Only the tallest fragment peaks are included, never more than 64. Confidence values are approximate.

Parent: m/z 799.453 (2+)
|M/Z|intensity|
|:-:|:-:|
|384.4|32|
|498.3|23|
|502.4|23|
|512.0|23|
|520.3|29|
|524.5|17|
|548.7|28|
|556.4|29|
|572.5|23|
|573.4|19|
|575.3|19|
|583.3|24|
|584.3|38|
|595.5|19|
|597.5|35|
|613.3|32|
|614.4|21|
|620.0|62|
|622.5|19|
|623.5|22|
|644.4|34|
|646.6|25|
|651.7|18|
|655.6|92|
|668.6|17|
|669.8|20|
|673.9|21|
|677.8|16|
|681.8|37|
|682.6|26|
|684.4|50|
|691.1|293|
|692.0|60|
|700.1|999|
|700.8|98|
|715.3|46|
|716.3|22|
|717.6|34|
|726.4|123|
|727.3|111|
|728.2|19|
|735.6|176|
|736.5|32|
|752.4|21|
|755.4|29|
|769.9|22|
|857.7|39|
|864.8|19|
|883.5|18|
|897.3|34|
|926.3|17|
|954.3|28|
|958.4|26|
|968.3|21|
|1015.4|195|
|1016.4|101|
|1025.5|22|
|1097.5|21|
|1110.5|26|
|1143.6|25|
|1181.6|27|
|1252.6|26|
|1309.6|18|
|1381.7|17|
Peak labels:
mz,ion
502.4,y6
556.4,y7-17
583.3,b6
644.4,y8
655.6,b16^2
691.1,b17^2 or y17-18^2
700.1,y17^2
715.3,y9
716.3,y9 isotope
726.4,b18^2 or y18-18^2
735.6,y18^2
883.5,b10
958.4,y12
1015.4,y13
1016.4,y13 isotope
1025.5,b12
1143.6,y14
1309.6,b16
First choice: KAPGTKGTAAAAAAAAAAK
Probability correct: 99%
Other possibilities: none
Mods: none | Elemental formula: C68H120N22O22 | Theoretical neutral mass: 1596.8948 Da | Matched intensity: 62% | Cleavages seen: 10 of 18 | From protein: Large ribosomal subunit protein eL14 (RPL14, P50914) | Location: 142-160 | Protein's organism: Homo sapiens | Measured neutral mass: 1596.891 Da | Residues the ladder does not order: P3-T5, T8-A10, A17-K19

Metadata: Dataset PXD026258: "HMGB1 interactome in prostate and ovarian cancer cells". The sample derives from Homo sapiens. Recorded for this sample: material: cancer cells. The proteins had been digested by trypsin. These are CID spectra acquired on LTQ Orbitrap Velos. Low-resolution MS/MS; allow 0.5 m/z on fragment masses.